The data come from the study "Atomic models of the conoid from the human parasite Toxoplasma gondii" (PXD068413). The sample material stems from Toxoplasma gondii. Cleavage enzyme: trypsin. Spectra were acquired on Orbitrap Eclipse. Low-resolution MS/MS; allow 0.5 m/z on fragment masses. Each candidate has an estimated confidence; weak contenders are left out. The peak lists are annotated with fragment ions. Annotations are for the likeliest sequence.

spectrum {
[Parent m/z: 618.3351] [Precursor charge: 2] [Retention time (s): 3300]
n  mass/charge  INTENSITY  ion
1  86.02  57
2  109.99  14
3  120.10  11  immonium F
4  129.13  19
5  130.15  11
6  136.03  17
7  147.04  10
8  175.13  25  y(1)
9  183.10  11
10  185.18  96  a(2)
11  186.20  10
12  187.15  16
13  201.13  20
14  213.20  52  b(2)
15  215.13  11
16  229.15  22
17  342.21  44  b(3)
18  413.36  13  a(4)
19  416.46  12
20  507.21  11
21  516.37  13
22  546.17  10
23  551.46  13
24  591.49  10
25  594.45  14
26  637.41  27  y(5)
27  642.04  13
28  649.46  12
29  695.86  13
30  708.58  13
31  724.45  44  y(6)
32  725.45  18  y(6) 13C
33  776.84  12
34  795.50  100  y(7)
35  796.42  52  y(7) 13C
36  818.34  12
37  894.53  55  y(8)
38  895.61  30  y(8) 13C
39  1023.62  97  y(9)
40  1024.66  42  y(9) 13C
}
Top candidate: LVEVASSEVFR (very strong)
Mods: none; Formula: C55H90N14O18; Theoretical neutral mass: 1234.6558 Da; Intensity explained: 65%; Bonds covered: 6 of 10; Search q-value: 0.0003; Protein match: Cyclic nucleotide-binding domain-containing protein (TGME49_295850, A0A125YQM1); Protein positions: 1084-1094; Measured neutral mass: 1234.656 Da; Residues whose order the peaks leave open: L1-V2, S7-F10